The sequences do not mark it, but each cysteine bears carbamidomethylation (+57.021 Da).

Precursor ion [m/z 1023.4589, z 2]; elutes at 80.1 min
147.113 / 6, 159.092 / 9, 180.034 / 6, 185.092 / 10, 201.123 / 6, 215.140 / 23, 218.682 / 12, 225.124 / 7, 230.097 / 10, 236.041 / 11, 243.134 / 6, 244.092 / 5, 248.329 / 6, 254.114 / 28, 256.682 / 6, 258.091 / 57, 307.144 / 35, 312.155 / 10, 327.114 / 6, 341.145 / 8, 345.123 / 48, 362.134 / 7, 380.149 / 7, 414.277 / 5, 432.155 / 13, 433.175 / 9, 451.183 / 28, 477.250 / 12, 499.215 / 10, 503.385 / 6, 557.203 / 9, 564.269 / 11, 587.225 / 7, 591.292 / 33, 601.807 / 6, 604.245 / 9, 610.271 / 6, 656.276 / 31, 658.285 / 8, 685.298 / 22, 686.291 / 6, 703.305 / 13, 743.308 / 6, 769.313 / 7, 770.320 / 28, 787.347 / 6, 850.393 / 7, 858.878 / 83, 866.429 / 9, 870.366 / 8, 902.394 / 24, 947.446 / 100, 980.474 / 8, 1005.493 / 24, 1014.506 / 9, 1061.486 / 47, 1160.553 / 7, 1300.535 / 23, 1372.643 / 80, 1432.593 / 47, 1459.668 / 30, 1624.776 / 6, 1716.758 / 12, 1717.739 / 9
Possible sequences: {"EISPCSPDVNPCVNGICK": "90%"}
PTMs: only the fixed ones
Formula: C83H136N24O30S3
Monoisotopic mass: 2044.9016 Da
Error: +0.8 ppm
Explained intensity: 62%
Measured neutral mass: 2044.903 Da
Identified fragments:
147.113 / 6 <y1>, 159.092 / 9 <?>, 180.034 / 6 <?>, 185.092 / 10 <int(SP)>, 201.123 / 6 <int(IS)>, 215.140 / 23 <a2>, 218.682 / 12 <?>, 225.124 / 7 <b2-H2O>, 230.097 / 10 <int(PC-CO)>, 236.041 / 11 <?>, 243.134 / 6 <b2>, 244.092 / 5 <?>, 248.329 / 6 <?>, 254.114 / 28 <?>, 256.682 / 6 <?>, 258.091 / 57 <int(PC)>, 307.144 / 35 <y2>, 312.155 / 10 <b3-H2O>, 327.114 / 6 <int(SPC-H2O)>, 341.145 / 8 <?>, 345.123 / 48 <int(SPC)>, 362.134 / 7 <?>, 380.149 / 7 <?>, 414.277 / 5 <?>, 432.155 / 13 <int(SPCS)>, 433.175 / 9 <?>, 451.183 / 28 <?>, 477.250 / 12 <y4>, 499.215 / 10 <?>, 503.385 / 6 <?>, 557.203 / 9 <int(PCSPD)>, 564.269 / 11 <?>, 587.225 / 7 <?>, 591.292 / 33 <y5>, 601.807 / 6 <?>, 604.245 / 9 <?>, 610.271 / 6 <?>, 656.276 / 31 <b6-H2O>, 658.285 / 8 <?>, 685.298 / 22 <?>, 686.291 / 6 <?>, 703.305 / 13 <?>, 743.308 / 6 <?>, 769.313 / 7 <?>, 770.320 / 28 <?>, 787.347 / 6 <?>, 850.393 / 7 <y7>, 858.878 / 83 <y15²⁺>, 866.429 / 9 <?>, 870.366 / 8 <?>, 902.394 / 24 <y16²⁺>, 947.446 / 100 <y8>, 980.474 / 8 <?>, 1005.493 / 24 <?>, 1014.506 / 9 <?>, 1061.486 / 47 <y9>, 1160.553 / 7 <y10>, 1300.535 / 23 <?>, 1372.643 / 80 <y12>, 1432.593 / 47 <?>, 1459.668 / 30 <y13>, 1624.776 / 6 <?>, 1716.758 / 12 <y15>, 1717.739 / 9 <?>

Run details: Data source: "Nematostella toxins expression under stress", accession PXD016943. The sample under study is from Nematostella vectensis. Recorded for this sample: material: whole polyps (3 females pooled); strain: North Carolina population; treatment: control (20 °C, normal conditions). The proteins had been digested by trypsin. The instrument in this experiment was Q Exactive; ions were fragmented by HCD.